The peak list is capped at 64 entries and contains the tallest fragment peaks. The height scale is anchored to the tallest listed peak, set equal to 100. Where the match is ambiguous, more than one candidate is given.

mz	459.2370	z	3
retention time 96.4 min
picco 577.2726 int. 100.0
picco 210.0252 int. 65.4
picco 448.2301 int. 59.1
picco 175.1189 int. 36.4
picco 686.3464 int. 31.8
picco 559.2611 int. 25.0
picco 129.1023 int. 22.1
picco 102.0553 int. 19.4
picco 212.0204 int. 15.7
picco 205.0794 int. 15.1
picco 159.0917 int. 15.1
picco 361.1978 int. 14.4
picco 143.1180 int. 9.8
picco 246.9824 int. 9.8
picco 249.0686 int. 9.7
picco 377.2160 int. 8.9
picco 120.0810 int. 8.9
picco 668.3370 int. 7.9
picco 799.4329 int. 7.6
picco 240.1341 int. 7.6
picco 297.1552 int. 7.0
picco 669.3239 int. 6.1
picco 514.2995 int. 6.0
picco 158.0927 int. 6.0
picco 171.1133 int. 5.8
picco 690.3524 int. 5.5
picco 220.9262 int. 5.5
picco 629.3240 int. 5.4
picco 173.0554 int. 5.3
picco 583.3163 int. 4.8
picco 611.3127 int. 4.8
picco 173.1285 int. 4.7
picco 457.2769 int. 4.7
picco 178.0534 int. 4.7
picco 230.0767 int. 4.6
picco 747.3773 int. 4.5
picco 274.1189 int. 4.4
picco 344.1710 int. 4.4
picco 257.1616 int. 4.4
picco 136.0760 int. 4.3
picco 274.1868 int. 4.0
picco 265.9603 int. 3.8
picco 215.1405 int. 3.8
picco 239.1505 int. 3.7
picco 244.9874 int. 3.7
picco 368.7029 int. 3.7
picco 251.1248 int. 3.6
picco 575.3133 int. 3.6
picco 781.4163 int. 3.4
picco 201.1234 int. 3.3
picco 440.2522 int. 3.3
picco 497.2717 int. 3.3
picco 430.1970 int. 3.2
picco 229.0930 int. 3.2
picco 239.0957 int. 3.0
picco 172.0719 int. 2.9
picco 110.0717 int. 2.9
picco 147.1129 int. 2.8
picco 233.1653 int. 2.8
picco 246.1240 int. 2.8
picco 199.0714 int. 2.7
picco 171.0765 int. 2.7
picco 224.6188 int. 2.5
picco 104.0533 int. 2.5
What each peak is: 102.0553 [E immonium] | 120.0810 [b2-18^2] | 143.1180 [internal LG-28] | 158.0927 [y1-17] | 159.0917 [W immonium] | 171.1133 [internal LG] | 173.0554 [internal GD] | 173.1285 [internal SL-28] | 175.1189 [y1] | 201.1234 [internal SL] | 224.6188 [y3^2] | 230.0767 [internal GDG] | 239.1505 [b2-18] | 240.1341 [b2-17] | 246.1240 [internal SW-28] | 257.1616 [b2] | 274.1189 [internal SW] | 344.1710 [y2-17] | 361.1978 [y2] | 440.2522 [b4-17] | 448.2301 [y3] | 457.2769 [b4] | 497.2717 [b5-17] | 514.2995 [b5] | 559.2611 [y4-18] | 577.2726 [y4] | 611.3127 [b6-18] | 629.3240 [b6] | 668.3370 [b7-18] | 669.3239 [b7-17] | 686.3464 [b7] | 690.3524 [y5] | 747.3773 [y6] | 781.4163 [b8-18] | 799.4329 [b8]
Candidate: KQSLGDGLESWR
Match probability: 99%
Close rivals: nothing close
Mods: none
Molecular formula: C59H94N18O20
Precursor mass error: -0.0 ppm
Precursor neutral mass: 1374.689 Da
Order taken from the database: K1-Q2, S3-L4

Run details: Sample species: Arabidopsis thaliana. Conditions of this sample: material: seedlings, GFP immunoprecipitate. Protein digestion was performed with trypsin. The mass spectrometer used for acquisition was Q Exactive Plus.